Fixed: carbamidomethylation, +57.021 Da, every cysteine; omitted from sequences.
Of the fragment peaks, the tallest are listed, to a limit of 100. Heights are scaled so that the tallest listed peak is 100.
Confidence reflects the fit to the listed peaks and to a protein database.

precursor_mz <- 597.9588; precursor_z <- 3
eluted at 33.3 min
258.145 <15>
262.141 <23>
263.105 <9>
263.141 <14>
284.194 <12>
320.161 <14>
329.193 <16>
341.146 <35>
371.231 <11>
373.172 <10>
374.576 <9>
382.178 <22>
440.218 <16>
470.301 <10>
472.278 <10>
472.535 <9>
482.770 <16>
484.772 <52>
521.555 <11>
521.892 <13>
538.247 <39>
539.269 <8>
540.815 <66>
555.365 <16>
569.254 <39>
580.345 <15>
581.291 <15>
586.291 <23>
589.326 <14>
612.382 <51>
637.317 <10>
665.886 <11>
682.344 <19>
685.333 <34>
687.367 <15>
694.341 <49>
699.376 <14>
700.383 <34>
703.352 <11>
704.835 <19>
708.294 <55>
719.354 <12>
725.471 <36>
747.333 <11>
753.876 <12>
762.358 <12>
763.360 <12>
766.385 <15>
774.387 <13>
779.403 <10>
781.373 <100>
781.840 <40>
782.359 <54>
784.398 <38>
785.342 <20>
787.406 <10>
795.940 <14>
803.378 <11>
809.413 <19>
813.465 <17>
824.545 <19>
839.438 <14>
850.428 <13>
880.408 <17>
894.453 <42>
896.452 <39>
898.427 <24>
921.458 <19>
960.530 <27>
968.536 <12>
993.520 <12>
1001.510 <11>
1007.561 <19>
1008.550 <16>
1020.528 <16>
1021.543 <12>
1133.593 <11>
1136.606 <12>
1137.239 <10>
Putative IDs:
1. SEPDQVELLSGVFEDK: weak, 45%
2. SEPDQVEILSGVFEDK: weak, 45%
Neutral mass: 1790.855 Da
Fragment ions (best match):
262.141 → y2
341.146 → int PDQ
373.172 → y3-H2O
382.178 → y7-H2O(2+)
538.247 → y4
569.254 → int PDQVE
637.317 → y5
682.344 → int PDQVEL
694.341 → y6
763.360 → y7-H2O
779.403 → y14-H2O(2+)
781.373 → y7
785.342 → b7
880.408 → b8-H2O
894.453 → y8
898.427 → b8
Probably mixed in: ASVLVLGPLVAR [z=2] - b3 258.145, b4 371.231, b5 470.301, y5 555.365, y6 612.382, y7 725.471

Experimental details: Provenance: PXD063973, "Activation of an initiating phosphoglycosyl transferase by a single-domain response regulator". Source organism: Myxococcus xanthus DK 1622. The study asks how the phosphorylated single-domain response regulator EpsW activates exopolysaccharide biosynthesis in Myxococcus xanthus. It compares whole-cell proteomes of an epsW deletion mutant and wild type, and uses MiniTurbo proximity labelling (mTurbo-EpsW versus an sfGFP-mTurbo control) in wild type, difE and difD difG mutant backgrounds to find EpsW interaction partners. The sample: strain: DK1622 background; material: cells. Proteins were subjected to digestion with trypsin. The fragmentation method was HCD, and the measurements were made on Orbitrap Exploris 480.